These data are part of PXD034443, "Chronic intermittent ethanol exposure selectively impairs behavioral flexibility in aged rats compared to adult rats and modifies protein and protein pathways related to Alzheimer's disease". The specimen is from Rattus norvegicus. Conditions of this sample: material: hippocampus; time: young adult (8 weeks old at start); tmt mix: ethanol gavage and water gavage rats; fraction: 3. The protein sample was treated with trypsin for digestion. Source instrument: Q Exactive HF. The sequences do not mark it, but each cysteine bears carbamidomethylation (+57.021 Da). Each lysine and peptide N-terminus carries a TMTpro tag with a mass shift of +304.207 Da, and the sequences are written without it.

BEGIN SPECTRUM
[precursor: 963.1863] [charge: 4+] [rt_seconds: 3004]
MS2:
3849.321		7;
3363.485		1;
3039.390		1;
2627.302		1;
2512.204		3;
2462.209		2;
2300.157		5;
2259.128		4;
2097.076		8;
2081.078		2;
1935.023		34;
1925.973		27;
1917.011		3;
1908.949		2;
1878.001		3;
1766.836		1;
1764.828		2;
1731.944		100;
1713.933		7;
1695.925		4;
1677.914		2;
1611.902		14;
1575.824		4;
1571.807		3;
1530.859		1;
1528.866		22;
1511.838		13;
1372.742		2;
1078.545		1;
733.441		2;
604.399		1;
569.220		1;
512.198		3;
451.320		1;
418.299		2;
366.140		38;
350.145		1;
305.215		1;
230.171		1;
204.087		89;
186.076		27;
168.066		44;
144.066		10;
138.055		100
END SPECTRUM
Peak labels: 451.320 = y1 +K; 418.299 = b1 +L; 604.399 = b3 +SV; 733.441 = b4 +E; 1078.545 = b7 +CAN; 138.055 = HexNAc fragment oxonium; 144.066 = HexNAc fragment oxonium; 168.066 = HexNAc-2H2O oxonium; 186.076 = HexNAc-H2O oxonium; 204.087 = HexNAc oxonium; 366.140 = HexHexNAc oxonium; 512.198 = HexHexNAcFuc oxonium; 1528.866 = Y0; 1731.944 = Y1; 1878.001 = Y1+Fuc; 1935.023 = Y2; 2081.078 = Y2+Fuc; 2097.076 = Y3; 2259.128 = Y4; 305.215 = intact tag
Interpretation: LSVECANK with an N-glycan of about 2321 Da, composition not settled 90%